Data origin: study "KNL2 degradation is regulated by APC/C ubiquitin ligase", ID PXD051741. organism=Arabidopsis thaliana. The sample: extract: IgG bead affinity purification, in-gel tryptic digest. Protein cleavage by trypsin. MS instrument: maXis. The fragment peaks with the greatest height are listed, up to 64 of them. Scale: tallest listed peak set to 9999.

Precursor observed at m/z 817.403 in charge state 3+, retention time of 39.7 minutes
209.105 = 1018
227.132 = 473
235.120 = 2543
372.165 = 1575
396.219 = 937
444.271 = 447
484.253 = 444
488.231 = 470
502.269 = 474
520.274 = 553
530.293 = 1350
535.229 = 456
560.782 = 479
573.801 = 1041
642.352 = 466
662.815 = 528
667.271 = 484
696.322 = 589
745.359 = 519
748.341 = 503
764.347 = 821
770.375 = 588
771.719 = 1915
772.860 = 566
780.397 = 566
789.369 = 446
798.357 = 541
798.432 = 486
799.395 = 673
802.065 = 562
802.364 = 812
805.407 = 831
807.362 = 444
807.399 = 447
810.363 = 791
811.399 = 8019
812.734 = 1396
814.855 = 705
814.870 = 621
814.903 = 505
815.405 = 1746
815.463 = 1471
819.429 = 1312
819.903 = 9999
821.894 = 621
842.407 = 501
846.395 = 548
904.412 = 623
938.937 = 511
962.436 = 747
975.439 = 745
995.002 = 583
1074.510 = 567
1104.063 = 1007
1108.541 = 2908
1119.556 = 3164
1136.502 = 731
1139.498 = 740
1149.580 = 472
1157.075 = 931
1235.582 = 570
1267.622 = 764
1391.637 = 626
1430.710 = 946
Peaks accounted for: 745.359 y7; 846.395 y8; 975.439 y9; 488.231 y9++; 1074.510 y10; 1391.637 y13; 696.322 y13++; 1108.541 y20++; 1157.075 y21++; 771.719 y21+++; 235.120 b2; 530.293 b9++; 573.801 b10++; 396.219 b7-H2O++; 811.399 precursor-H2O+++
Proposed peptide: HPNILSFLHSTEVETHDGSTTK
Confidence in the match: 90%
Modifications: none | Molecular formula: C106H164N30O37 | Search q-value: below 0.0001 | Order taken from the database: N3-H9, T11-E12, H16-K22